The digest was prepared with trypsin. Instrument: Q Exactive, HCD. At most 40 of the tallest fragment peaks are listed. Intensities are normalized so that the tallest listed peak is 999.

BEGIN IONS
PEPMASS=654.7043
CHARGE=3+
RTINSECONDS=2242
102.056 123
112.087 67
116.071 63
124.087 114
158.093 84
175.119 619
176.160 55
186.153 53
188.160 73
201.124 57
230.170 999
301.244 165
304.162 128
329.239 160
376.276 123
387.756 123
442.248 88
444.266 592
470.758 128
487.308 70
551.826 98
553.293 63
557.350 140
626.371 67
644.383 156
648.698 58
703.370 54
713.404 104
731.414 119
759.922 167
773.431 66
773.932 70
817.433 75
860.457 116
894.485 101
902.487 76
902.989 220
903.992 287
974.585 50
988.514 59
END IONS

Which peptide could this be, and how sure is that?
{"[TMT6plex]-VDLSSEQAEK[TMT6plex]LER": "firm, 99%"}

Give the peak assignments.
imm(E) at 102.06 | imm(R-NH3) at 112.09 | y1-NH3 at 158.09 | y1 at 175.12 | internal LS at 201.12 | whole tag at 230.17 | a1 at 301.24 | y2 at 304.16 | b1 at 329.24 | y4++ at 387.76 | b2 at 444.27 | internal EK[TMT6plex] at 487.31 | y7++ at 551.83 | b3 at 557.35 | b4-H2O at 626.37 | b4 at 644.38 | prec-H2O+++ at 648.70 | b5-H2O at 713.40 | b5 at 731.41 | y11++ at 759.92 | b10++ at 773.43 | b10++ iso1 at 773.93 | y12++ at 817.43 | b6 at 860.46 | y6 at 974.59 | b7 at 988.51